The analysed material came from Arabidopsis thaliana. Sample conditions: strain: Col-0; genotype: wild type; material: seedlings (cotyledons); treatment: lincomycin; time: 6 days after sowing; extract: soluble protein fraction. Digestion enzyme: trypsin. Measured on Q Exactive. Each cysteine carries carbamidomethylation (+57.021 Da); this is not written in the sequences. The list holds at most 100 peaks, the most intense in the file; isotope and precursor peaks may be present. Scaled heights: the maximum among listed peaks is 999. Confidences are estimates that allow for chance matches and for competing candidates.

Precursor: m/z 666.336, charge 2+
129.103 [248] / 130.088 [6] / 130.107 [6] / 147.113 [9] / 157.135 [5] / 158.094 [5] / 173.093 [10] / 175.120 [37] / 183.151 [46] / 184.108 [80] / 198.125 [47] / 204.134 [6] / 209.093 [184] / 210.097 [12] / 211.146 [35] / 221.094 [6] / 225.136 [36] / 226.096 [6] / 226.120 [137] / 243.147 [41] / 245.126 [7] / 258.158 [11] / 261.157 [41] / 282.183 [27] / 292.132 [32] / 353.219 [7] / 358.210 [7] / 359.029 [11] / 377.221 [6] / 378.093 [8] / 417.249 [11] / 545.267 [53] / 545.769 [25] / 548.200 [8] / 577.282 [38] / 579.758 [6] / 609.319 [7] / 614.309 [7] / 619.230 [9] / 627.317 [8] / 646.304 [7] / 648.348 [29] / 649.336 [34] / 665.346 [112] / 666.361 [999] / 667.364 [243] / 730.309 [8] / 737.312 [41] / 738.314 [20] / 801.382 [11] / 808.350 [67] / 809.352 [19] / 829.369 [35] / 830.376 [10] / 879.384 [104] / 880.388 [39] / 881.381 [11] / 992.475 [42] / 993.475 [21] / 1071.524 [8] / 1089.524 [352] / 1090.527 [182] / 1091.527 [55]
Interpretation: NKPLAACCGVGGK
P(correct): 0.99
Mods: only the fixed ones
Calculated monoisotopic mass: 1330.6486 Da
Observed mass: 1330.657 Da
Assigned peaks: y1-18 = 129.103 | y1-17 = 130.088 | y1-18 isotope = 130.107 | y1 = 147.113 | PL-28 internal = 183.151 | y2 = 204.134 | PL internal = 211.146 | b2-18 = 225.136 | b2-17 = 226.120 | b2 = 243.147 | y3 = 261.157 | PLA internal = 282.183 | PLAA internal = 353.219 | CCG internal = 378.093 | y5 = 417.249 | y11^2 = 545.267 | y11^2 isotope = 545.769 | y6 = 577.282 | y12^2 = 609.319 | y7 = 737.312 | y7 isotope = 738.314 | y8 = 808.350 | y8 isotope = 809.352 | y9 = 879.384 | y9 isotope = 880.388 | y10 = 992.475 | y10 isotope = 993.475 | b10 = 1071.524 | y11 = 1089.524 | y11 isotope = 1090.527 | y11 2nd isotope = 1091.527